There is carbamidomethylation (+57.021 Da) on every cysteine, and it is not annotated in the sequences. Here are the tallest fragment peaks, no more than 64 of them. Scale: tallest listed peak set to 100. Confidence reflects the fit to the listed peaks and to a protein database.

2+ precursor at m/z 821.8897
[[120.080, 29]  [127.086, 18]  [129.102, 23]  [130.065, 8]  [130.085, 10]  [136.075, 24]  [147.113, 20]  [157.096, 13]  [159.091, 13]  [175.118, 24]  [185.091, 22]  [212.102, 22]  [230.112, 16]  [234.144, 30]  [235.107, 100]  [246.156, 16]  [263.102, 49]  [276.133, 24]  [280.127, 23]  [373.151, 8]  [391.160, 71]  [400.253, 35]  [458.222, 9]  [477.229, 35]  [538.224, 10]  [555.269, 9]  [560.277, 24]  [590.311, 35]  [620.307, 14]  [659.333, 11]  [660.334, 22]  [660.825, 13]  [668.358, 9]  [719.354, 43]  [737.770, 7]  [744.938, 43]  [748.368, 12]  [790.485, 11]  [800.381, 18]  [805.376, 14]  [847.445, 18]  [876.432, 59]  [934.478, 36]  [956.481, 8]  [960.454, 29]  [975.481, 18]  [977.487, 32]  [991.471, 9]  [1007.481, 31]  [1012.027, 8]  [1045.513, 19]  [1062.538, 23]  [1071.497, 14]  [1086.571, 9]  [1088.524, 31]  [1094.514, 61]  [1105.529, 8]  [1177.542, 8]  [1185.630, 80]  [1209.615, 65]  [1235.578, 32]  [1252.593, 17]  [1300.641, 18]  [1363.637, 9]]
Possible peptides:
* DFQFQSK(carb)ELNESK (confidence 75%)
Marked peaks: {"imm F": 120.080, "y1-H2O+": 129.102, "y1-NH3+": 130.085, "y1+": 147.113, "y2+": 234.144, "a2+": 235.107, "b2+": 263.102, "b3-H2O+": 373.151, "b3+": 391.160, "y4+": 477.229, "b4+": 538.224, "y5+": 590.311, "y6+": 719.354, "y8-NH3+": 960.454, "y8+": 977.487, "y9-NH3+": 1088.524, "y10-NH3+": 1235.578, "y11-NH3+": 1363.637}

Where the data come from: Source species: Pseudomonas aeruginosa BWHPSA046. Sample details: strain: PAO1; material: total cell lysate; extract: streptavidin enrichment of desthiobiotin-clicked proteins. For digestion, trypsin was used. The mass spectrometer was Q Exactive Plus. Fragments with a clear isotope pattern were recalculated as singly charged ions.